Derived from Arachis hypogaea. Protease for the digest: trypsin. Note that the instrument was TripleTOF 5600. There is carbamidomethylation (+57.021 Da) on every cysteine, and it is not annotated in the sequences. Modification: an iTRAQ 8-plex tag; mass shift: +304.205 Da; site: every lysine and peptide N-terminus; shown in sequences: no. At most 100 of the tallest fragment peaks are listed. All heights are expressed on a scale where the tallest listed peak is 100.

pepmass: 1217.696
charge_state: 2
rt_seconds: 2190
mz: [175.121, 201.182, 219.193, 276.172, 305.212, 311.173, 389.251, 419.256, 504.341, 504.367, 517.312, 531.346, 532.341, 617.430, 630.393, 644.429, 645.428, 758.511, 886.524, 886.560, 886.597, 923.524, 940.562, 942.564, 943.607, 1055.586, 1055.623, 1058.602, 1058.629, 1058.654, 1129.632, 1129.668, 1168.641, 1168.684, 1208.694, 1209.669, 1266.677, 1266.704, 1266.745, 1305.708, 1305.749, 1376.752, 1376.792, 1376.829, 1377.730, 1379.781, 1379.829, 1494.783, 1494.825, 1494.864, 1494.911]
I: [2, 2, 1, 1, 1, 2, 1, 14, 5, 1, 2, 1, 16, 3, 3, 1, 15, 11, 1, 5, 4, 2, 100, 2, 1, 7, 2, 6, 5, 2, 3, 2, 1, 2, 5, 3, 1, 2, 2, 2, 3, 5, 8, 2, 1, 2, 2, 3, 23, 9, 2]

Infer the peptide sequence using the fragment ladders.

Given a precursor m/z of 1217.696 and a charge of 2+, the neutral mass equals 2433.377 Da.

y ladder from the C-terminus, baseline water + proton = 19.018:
y1 175.121: +156.103 = R
y2 276.172: +101.051 = T
y3 389.251: +113.079 = L/I
y4 517.312: +128.061 = Q
y5 630.393: +113.081 = L/I
y? 940.562: +310.169 = a gap (residues unknown)
y? 1055.586: +115.024 = D
y? 1168.684: +113.098 = L/I
Whole peptide (MH+) minus the last y ion: 1265.70 = a gap (residues unknown)

b series, reading in from the N-terminus, initial value a proton (1.007):
b1 419.256: +418.249 = N with the terminal +304.21
b2 532.341: +113.085 = L/I
b3 645.428: +113.087 = L/I
b4 758.511: +113.083 = L/I
b5 886.560: +128.049 = Q
b7 1058.602: +172.042 = a gap, perhaps D + G
b9 1266.704: +208.102 = a gap, perhaps A + H
b10 1379.781: +113.077 = L/I
b11 1494.825: +115.044 = D

Reading, N- to C-terminus: NLLLQ{172.042}{208.102}LD{310.169}LQLTR (unresolved stretches are given as masses). Leu and Ile weigh the same, so both are written L.

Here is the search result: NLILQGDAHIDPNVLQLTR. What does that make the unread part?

GD accounts for the 172.042 gap (calc. 172.048).
AH accounts for the 208.102 gap (calc. 208.096).
PNV accounts for the 310.169 gap (calc. 310.164).
Its calculated mass is 2433.365 Da, and the precursor gives 2433.377.

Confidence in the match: very high
Matched peaks: 175.12 (y1), 276.17 (y2), 305.21 (cleaved tag), 311.17 (int(PNV)), 389.25 (y3), 419.26 (b1), 504.34 (a2), 517.31 (y4), 532.34 (b2), 617.43 (a3), 630.39 (y5), 645.43 (b3), 758.51 (b4), 886.56 (b5), 923.52 (y8-NH3), 940.56 (y8), 1055.59 (y9), 1058.60 (b7), 1129.67 (b8), 1168.68 (y10), 1208.69 (p-H2O++), 1266.70 (b9), 1305.71 (y11), 1376.75 (y12), 1379.78 (b10), 1494.83 (b11)